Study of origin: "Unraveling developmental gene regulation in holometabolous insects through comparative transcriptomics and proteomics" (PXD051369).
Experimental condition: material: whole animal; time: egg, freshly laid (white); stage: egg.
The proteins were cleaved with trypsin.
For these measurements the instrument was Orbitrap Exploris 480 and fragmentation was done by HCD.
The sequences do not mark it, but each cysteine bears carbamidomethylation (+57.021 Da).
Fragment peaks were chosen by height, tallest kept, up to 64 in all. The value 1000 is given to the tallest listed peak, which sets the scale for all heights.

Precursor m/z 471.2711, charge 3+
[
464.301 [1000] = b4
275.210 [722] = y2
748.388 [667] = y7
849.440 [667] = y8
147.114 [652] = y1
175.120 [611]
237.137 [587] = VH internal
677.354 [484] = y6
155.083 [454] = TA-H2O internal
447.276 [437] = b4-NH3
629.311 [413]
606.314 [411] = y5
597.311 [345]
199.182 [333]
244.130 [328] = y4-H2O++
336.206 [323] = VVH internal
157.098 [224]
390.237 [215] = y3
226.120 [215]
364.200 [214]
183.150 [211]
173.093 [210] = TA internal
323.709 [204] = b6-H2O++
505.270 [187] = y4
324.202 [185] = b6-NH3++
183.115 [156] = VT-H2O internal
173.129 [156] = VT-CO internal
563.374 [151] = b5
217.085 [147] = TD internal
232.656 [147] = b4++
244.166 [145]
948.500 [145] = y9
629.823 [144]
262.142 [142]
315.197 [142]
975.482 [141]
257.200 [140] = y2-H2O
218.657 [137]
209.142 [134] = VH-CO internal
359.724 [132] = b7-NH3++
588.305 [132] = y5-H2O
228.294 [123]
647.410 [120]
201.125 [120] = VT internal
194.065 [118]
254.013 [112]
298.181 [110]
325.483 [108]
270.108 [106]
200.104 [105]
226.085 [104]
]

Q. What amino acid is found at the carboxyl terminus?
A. K (lysine).

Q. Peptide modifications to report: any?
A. No, none.

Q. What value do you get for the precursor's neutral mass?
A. 1410.791 Da = 3 × (m/z − 1.00728).

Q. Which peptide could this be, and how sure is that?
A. KVVHVTAATDDKK, 99%

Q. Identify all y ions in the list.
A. y1, y2, y3, y4, y5, y6, y7, y8 and y9.

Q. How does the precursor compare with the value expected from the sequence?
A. By calculation the m/z is 471.2683, which means an error of +5.9 ppm.